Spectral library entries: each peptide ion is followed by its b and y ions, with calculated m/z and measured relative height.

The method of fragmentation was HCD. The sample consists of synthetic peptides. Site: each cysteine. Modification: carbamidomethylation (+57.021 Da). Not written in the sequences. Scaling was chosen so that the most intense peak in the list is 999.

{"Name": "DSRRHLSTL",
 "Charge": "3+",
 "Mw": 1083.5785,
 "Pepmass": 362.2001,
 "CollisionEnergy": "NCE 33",
 "data": [
  {"mz": 132.10, "intensity": 999, "ion": "y1"},
  {"mz": 233.15, "intensity": 284, "ion": "y2"},
  {"mz": 326.67, "intensity": 555, "ion": "b5++"},
  {"mz": 383.21, "intensity": 288, "ion": "b6++"},
  {"mz": 426.73, "intensity": 556, "ion": "b7++"},
  {"mz": 477.25, "intensity": 261, "ion": "b8++"}
]}

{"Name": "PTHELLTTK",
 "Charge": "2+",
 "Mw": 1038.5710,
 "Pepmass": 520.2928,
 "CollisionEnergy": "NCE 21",
 "data": [
  {"mz": 147.11, "intensity": 146, "ion": "y1"},
  {"mz": 199.11, "intensity": 143, "ion": "b2"},
  {"mz": 248.16, "intensity": 32, "ion": "y2"},
  {"mz": 336.17, "intensity": 52, "ion": "b3"},
  {"mz": 349.21, "intensity": 63, "ion": "y3"},
  {"mz": 421.24, "intensity": 999, "ion": "y7++"},
  {"mz": 471.77, "intensity": 310, "ion": "y8++"},
  {"mz": 575.38, "intensity": 116, "ion": "y5"},
  {"mz": 578.29, "intensity": 64, "ion": "b5"},
  {"mz": 691.38, "intensity": 112, "ion": "b6"},
  {"mz": 704.42, "intensity": 208, "ion": "y6"},
  {"mz": 792.43, "intensity": 47, "ion": "b7"},
  {"mz": 841.48, "intensity": 428, "ion": "y7"},
  {"mz": 893.47, "intensity": 43, "ion": "b8"},
  {"mz": 942.53, "intensity": 106, "ion": "y8"}
]}

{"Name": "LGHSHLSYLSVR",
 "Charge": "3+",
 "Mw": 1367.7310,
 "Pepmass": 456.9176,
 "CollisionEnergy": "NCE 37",
 "data": [
  {"mz": 171.11, "intensity": 78, "ion": "b2"},
  {"mz": 175.12, "intensity": 633, "ion": "y1"},
  {"mz": 198.11, "intensity": 10, "ion": "b4++"},
  {"mz": 237.66, "intensity": 9, "ion": "y4++"},
  {"mz": 266.63, "intensity": 193, "ion": "b5++"},
  {"mz": 274.19, "intensity": 132, "ion": "y2"},
  {"mz": 308.17, "intensity": 215, "ion": "b3"},
  {"mz": 323.18, "intensity": 110, "ion": "b6++"},
  {"mz": 361.22, "intensity": 880, "ion": "y3"},
  {"mz": 366.69, "intensity": 93, "ion": "b7++"},
  {"mz": 395.20, "intensity": 126, "ion": "b4"},
  {"mz": 448.22, "intensity": 13, "ion": "b8++"},
  {"mz": 474.30, "intensity": 807, "ion": "y4"},
  {"mz": 487.77, "intensity": 64, "ion": "y8++"},
  {"mz": 504.77, "intensity": 13, "ion": "b9++"},
  {"mz": 531.29, "intensity": 38, "ion": "y9++"},
  {"mz": 532.26, "intensity": 373, "ion": "b5"},
  {"mz": 599.82, "intensity": 17, "ion": "y10++"},
  {"mz": 628.33, "intensity": 44, "ion": "y11++"},
  {"mz": 637.37, "intensity": 595, "ion": "y5"},
  {"mz": 645.35, "intensity": 40, "ion": "b6"},
  {"mz": 724.40, "intensity": 999, "ion": "y6"},
  {"mz": 732.38, "intensity": 34, "ion": "b7"},
  {"mz": 837.48, "intensity": 364, "ion": "y7"},
  {"mz": 895.44, "intensity": 13, "ion": "b8"},
  {"mz": 974.54, "intensity": 193, "ion": "y8"},
  {"mz": 1061.57, "intensity": 170, "ion": "y9"}
]}

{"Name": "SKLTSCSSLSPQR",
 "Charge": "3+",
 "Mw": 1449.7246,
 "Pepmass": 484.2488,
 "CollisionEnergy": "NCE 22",
 "data": [
  {"mz": 175.12, "intensity": 33, "ion": "y1"},
  {"mz": 200.62, "intensity": 140, "ion": "y3++"},
  {"mz": 216.13, "intensity": 70, "ion": "b2"},
  {"mz": 244.13, "intensity": 190, "ion": "y4++"},
  {"mz": 300.68, "intensity": 58, "ion": "y5++"},
  {"mz": 303.18, "intensity": 28, "ion": "y2"},
  {"mz": 339.17, "intensity": 45, "ion": "b6++"},
  {"mz": 344.19, "intensity": 16, "ion": "y6++"},
  {"mz": 382.68, "intensity": 43, "ion": "b7++"},
  {"mz": 387.71, "intensity": 30, "ion": "y7++"},
  {"mz": 400.23, "intensity": 737, "ion": "y3"},
  {"mz": 426.20, "intensity": 63, "ion": "b8++"},
  {"mz": 430.27, "intensity": 64, "ion": "b4"},
  {"mz": 467.72, "intensity": 42, "ion": "y8++"},
  {"mz": 482.74, "intensity": 51, "ion": "b9++"},
  {"mz": 487.26, "intensity": 999, "ion": "y4"},
  {"mz": 511.24, "intensity": 26, "ion": "y9++"},
  {"mz": 526.26, "intensity": 140, "ion": "b10++"},
  {"mz": 600.35, "intensity": 375, "ion": "y5"},
  {"mz": 618.31, "intensity": 33, "ion": "y11++"},
  {"mz": 677.33, "intensity": 77, "ion": "b6"},
  {"mz": 687.38, "intensity": 217, "ion": "y6"},
  {"mz": 764.36, "intensity": 75, "ion": "b7"},
  {"mz": 774.41, "intensity": 109, "ion": "y7"},
  {"mz": 851.39, "intensity": 253, "ion": "b8"},
  {"mz": 964.48, "intensity": 91, "ion": "b9"},
  {"mz": 1051.51, "intensity": 15, "ion": "b10"}
]}

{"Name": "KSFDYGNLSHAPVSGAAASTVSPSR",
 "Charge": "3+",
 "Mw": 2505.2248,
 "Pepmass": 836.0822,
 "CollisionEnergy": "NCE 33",
 "data": [
  {"mz": 175.12, "intensity": 310, "ion": "y1"},
  {"mz": 216.13, "intensity": 503, "ion": "b2"},
  {"mz": 359.20, "intensity": 295, "ion": "y3"},
  {"mz": 363.20, "intensity": 46, "ion": "b3"},
  {"mz": 446.24, "intensity": 183, "ion": "y4"},
  {"mz": 478.23, "intensity": 171, "ion": "b4"},
  {"mz": 545.30, "intensity": 89, "ion": "y5"},
  {"mz": 575.27, "intensity": 353, "ion": "b10++"},
  {"mz": 610.79, "intensity": 389, "ion": "b11++"},
  {"mz": 643.84, "intensity": 133, "ion": "y14++"},
  {"mz": 646.35, "intensity": 311, "ion": "y6"},
  {"mz": 708.85, "intensity": 108, "ion": "b13++"},
  {"mz": 733.38, "intensity": 303, "ion": "y7"},
  {"mz": 752.36, "intensity": 96, "ion": "b14++"},
  {"mz": 804.42, "intensity": 383, "ion": "y8"},
  {"mz": 851.91, "intensity": 83, "ion": "b17++"},
  {"mz": 875.46, "intensity": 313, "ion": "y9"},
  {"mz": 925.44, "intensity": 98, "ion": "b8"},
  {"mz": 946.50, "intensity": 181, "ion": "y10"},
  {"mz": 1003.52, "intensity": 864, "ion": "y11"},
  {"mz": 1012.47, "intensity": 330, "ion": "b9"},
  {"mz": 1072.52, "intensity": 90, "ion": "y22++"},
  {"mz": 1090.55, "intensity": 687, "ion": "y12"},
  {"mz": 1146.06, "intensity": 131, "ion": "y23++"},
  {"mz": 1149.53, "intensity": 133, "ion": "b10"},
  {"mz": 1189.62, "intensity": 209, "ion": "y13"},
  {"mz": 1220.57, "intensity": 293, "ion": "b11"},
  {"mz": 1286.67, "intensity": 999, "ion": "y14"},
  {"mz": 1357.71, "intensity": 176, "ion": "y15"},
  {"mz": 1494.77, "intensity": 78, "ion": "y16"}
]}

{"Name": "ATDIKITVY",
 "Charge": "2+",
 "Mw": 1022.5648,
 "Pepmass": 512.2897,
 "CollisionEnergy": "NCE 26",
 "data": [
  {"mz": 173.09, "intensity": 273, "ion": "b2"},
  {"mz": 182.08, "intensity": 999, "ion": "y1"},
  {"mz": 281.15, "intensity": 116, "ion": "y2"},
  {"mz": 288.12, "intensity": 86, "ion": "b3"},
  {"mz": 372.22, "intensity": 17, "ion": "b7++"},
  {"mz": 382.20, "intensity": 11, "ion": "y3"},
  {"mz": 401.20, "intensity": 68, "ion": "b4"},
  {"mz": 421.75, "intensity": 18, "ion": "b8++"},
  {"mz": 476.77, "intensity": 32, "ion": "y8++"},
  {"mz": 495.28, "intensity": 11, "ion": "y4"},
  {"mz": 529.30, "intensity": 25, "ion": "b5"},
  {"mz": 623.38, "intensity": 135, "ion": "y5"},
  {"mz": 642.38, "intensity": 91, "ion": "b6"},
  {"mz": 736.46, "intensity": 121, "ion": "y6"},
  {"mz": 743.43, "intensity": 338, "ion": "b7"},
  {"mz": 842.50, "intensity": 502, "ion": "b8"},
  {"mz": 851.49, "intensity": 448, "ion": "y7"},
  {"mz": 952.53, "intensity": 33, "ion": "y8"}
]}

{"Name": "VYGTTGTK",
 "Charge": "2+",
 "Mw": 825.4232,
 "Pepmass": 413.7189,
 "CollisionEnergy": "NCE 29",
 "data": [
  {"mz": 147.11, "intensity": 57, "ion": "y1"},
  {"mz": 248.16, "intensity": 35, "ion": "y2"},
  {"mz": 263.14, "intensity": 105, "ion": "b2"},
  {"mz": 305.18, "intensity": 35, "ion": "y3"},
  {"mz": 406.23, "intensity": 42, "ion": "y4"},
  {"mz": 564.30, "intensity": 999, "ion": "y6"},
  {"mz": 727.36, "intensity": 531, "ion": "y7"}
]}

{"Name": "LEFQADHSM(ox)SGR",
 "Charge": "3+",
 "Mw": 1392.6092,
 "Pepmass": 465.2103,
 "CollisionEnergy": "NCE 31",
 "data": [
  {"mz": 175.12, "intensity": 65, "ion": "y1"},
  {"mz": 232.14, "intensity": 56, "ion": "y2"},
  {"mz": 243.13, "intensity": 585, "ion": "b2"},
  {"mz": 319.17, "intensity": 109, "ion": "y3"},
  {"mz": 345.65, "intensity": 174, "ion": "y6++"},
  {"mz": 403.17, "intensity": 100, "ion": "y7++"},
  {"mz": 438.69, "intensity": 394, "ion": "y8++"},
  {"mz": 466.21, "intensity": 103, "ion": "y4"},
  {"mz": 502.71, "intensity": 212, "ion": "y9++"},
  {"mz": 553.24, "intensity": 281, "ion": "y5"},
  {"mz": 576.25, "intensity": 999, "ion": "y10++"},
  {"mz": 640.77, "intensity": 341, "ion": "y11++"},
  {"mz": 690.30, "intensity": 267, "ion": "y6"},
  {"mz": 805.33, "intensity": 206, "ion": "y7"},
  {"mz": 876.36, "intensity": 410, "ion": "y8"},
  {"mz": 1004.42, "intensity": 47, "ion": "y9"}
]}

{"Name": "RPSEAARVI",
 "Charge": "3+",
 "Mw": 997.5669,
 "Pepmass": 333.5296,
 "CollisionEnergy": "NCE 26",
 "data": [
  {"mz": 132.10, "intensity": 63, "ion": "y1"},
  {"mz": 254.16, "intensity": 679, "ion": "b2"},
  {"mz": 341.19, "intensity": 363, "ion": "b3"},
  {"mz": 384.71, "intensity": 152, "ion": "b7++"},
  {"mz": 387.27, "intensity": 230, "ion": "y3"},
  {"mz": 458.31, "intensity": 938, "ion": "y4"},
  {"mz": 470.24, "intensity": 552, "ion": "b4"},
  {"mz": 529.35, "intensity": 999, "ion": "y5"},
  {"mz": 541.27, "intensity": 117, "ion": "b5"},
  {"mz": 658.39, "intensity": 61, "ion": "y6"}
]}

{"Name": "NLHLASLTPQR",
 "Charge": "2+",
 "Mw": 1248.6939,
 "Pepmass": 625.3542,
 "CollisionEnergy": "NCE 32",
 "data": [
  {"mz": 175.12, "intensity": 106, "ion": "y1"},
  {"mz": 228.13, "intensity": 24, "ion": "b2"},
  {"mz": 303.18, "intensity": 14, "ion": "y2"},
  {"mz": 365.19, "intensity": 581, "ion": "b3"},
  {"mz": 400.23, "intensity": 155, "ion": "y3"},
  {"mz": 478.28, "intensity": 158, "ion": "b4"},
  {"mz": 501.28, "intensity": 133, "ion": "y4"},
  {"mz": 511.79, "intensity": 657, "ion": "y9++"},
  {"mz": 549.31, "intensity": 90, "ion": "b5"},
  {"mz": 568.33, "intensity": 46, "ion": "y10++"},
  {"mz": 614.36, "intensity": 120, "ion": "y5"},
  {"mz": 636.35, "intensity": 37, "ion": "b6"},
  {"mz": 701.39, "intensity": 404, "ion": "y6"},
  {"mz": 749.43, "intensity": 20, "ion": "b7"},
  {"mz": 772.43, "intensity": 999, "ion": "y7"},
  {"mz": 850.48, "intensity": 26, "ion": "b8"},
  {"mz": 885.52, "intensity": 756, "ion": "y8"},
  {"mz": 1022.57, "intensity": 222, "ion": "y9"}
]}

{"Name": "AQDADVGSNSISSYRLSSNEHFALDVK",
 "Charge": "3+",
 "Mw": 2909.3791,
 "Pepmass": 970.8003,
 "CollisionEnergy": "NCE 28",
 "data": [
  {"mz": 200.10, "intensity": 332, "ion": "b2"},
  {"mz": 246.18, "intensity": 219, "ion": "y2"},
  {"mz": 315.13, "intensity": 335, "ion": "b3"},
  {"mz": 361.21, "intensity": 94, "ion": "y3"},
  {"mz": 501.19, "intensity": 142, "ion": "b5"},
  {"mz": 545.33, "intensity": 109, "ion": "y5"},
  {"mz": 926.96, "intensity": 124, "ion": "y16++"},
  {"mz": 1027.02, "intensity": 97, "ion": "y18++"},
  {"mz": 1084.04, "intensity": 211, "ion": "y19++"},
  {"mz": 1127.56, "intensity": 144, "ion": "y20++"},
  {"mz": 1156.07, "intensity": 999, "ion": "y21++"},
  {"mz": 1205.60, "intensity": 449, "ion": "y22++"},
  {"mz": 1263.12, "intensity": 376, "ion": "y23++"},
  {"mz": 1298.64, "intensity": 279, "ion": "y24++"},
  {"mz": 1333.11, "intensity": 80, "ion": "b25++"},
  {"mz": 1356.15, "intensity": 493, "ion": "y25++"}
]}

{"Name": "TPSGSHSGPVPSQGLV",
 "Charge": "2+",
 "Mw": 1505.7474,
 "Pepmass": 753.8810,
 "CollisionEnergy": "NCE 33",
 "data": [
  {"mz": 118.09, "intensity": 34, "ion": "y1"},
  {"mz": 199.11, "intensity": 59, "ion": "b2"},
  {"mz": 231.17, "intensity": 68, "ion": "y2"},
  {"mz": 286.14, "intensity": 14, "ion": "b3"},
  {"mz": 288.19, "intensity": 16, "ion": "y3"},
  {"mz": 343.16, "intensity": 4, "ion": "b4"},
  {"mz": 356.16, "intensity": 23, "ion": "b8++"},
  {"mz": 404.68, "intensity": 20, "ion": "b9++"},
  {"mz": 416.25, "intensity": 37, "ion": "y4"},
  {"mz": 430.19, "intensity": 17, "ion": "b5"},
  {"mz": 454.22, "intensity": 84, "ion": "b10++"},
  {"mz": 502.74, "intensity": 37, "ion": "b11++"},
  {"mz": 503.28, "intensity": 10, "ion": "y5"},
  {"mz": 546.26, "intensity": 26, "ion": "b12++"},
  {"mz": 567.25, "intensity": 61, "ion": "b6"},
  {"mz": 600.34, "intensity": 335, "ion": "y6"},
  {"mz": 638.80, "intensity": 182, "ion": "b14++"},
  {"mz": 654.28, "intensity": 109, "ion": "b7"},
  {"mz": 695.34, "intensity": 19, "ion": "b15++"},
  {"mz": 699.40, "intensity": 3, "ion": "y7"},
  {"mz": 711.31, "intensity": 113, "ion": "b8"},
  {"mz": 808.36, "intensity": 64, "ion": "b9"},
  {"mz": 907.43, "intensity": 999, "ion": "b10"},
  {"mz": 940.51, "intensity": 3, "ion": "y10"},
  {"mz": 1004.48, "intensity": 18, "ion": "b11"},
  {"mz": 1077.57, "intensity": 9, "ion": "y11"},
  {"mz": 1091.51, "intensity": 51, "ion": "b12"},
  {"mz": 1219.57, "intensity": 37, "ion": "b13"},
  {"mz": 1221.62, "intensity": 7, "ion": "y13"},
  {"mz": 1276.59, "intensity": 90, "ion": "b14"},
  {"mz": 1308.65, "intensity": 13, "ion": "y14"},
  {"mz": 1389.68, "intensity": 4, "ion": "b15"}
]}

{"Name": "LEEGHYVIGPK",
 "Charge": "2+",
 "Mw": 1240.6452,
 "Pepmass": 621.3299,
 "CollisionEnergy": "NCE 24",
 "data": [
  {"mz": 147.11, "intensity": 163, "ion": "y1"},
  {"mz": 243.13, "intensity": 555, "ion": "b2"},
  {"mz": 244.17, "intensity": 176, "ion": "y2"},
  {"mz": 301.19, "intensity": 332, "ion": "y3"},
  {"mz": 372.18, "intensity": 162, "ion": "b3"},
  {"mz": 407.23, "intensity": 78, "ion": "y7++"},
  {"mz": 414.27, "intensity": 120, "ion": "y4"},
  {"mz": 429.20, "intensity": 59, "ion": "b4"},
  {"mz": 435.75, "intensity": 132, "ion": "y8++"},
  {"mz": 500.27, "intensity": 999, "ion": "y9++"},
  {"mz": 513.34, "intensity": 61, "ion": "y5"},
  {"mz": 548.28, "intensity": 71, "ion": "b10++"},
  {"mz": 564.79, "intensity": 862, "ion": "y10++"},
  {"mz": 566.26, "intensity": 179, "ion": "b5"},
  {"mz": 676.40, "intensity": 225, "ion": "y6"},
  {"mz": 813.46, "intensity": 119, "ion": "y7"},
  {"mz": 828.39, "intensity": 121, "ion": "b7"},
  {"mz": 870.48, "intensity": 267, "ion": "y8"},
  {"mz": 941.47, "intensity": 110, "ion": "b8"},
  {"mz": 998.49, "intensity": 97, "ion": "b9"},
  {"mz": 999.53, "intensity": 404, "ion": "y9"}
]}